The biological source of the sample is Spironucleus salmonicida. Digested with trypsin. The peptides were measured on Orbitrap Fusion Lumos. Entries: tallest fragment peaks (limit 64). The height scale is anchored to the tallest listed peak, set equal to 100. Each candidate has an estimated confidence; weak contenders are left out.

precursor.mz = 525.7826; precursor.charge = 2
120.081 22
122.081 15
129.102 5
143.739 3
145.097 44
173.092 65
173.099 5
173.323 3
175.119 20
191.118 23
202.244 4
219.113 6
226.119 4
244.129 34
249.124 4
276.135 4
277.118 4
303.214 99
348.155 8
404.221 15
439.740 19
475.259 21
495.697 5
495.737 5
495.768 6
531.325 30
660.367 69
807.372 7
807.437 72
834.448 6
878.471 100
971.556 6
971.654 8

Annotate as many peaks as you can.
878.471: y7, 303.214: y2, 807.437: y6, 660.367: y5, 173.092: b2, 145.097: a2, 244.129: b3, 531.325: y4, 191.118: int AF-CO, 120.081: imm(F), 475.259: y8++, 175.119: y1, 439.740: y7++, 404.221: y6++, 348.155: int AFE, 219.113: int AF, 249.124: int FE-CO, 226.119: b3-H2O, 277.118: int FE

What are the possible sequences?
TAAFEIDKR
Confidence: very high, 99%

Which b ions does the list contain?
b2 and b3.

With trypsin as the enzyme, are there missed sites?
Uncut after K8; total 1.

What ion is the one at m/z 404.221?
m/z 404.221 is labelled y6++, which refers to the last 6 residues (FEIDKR), charge 2+.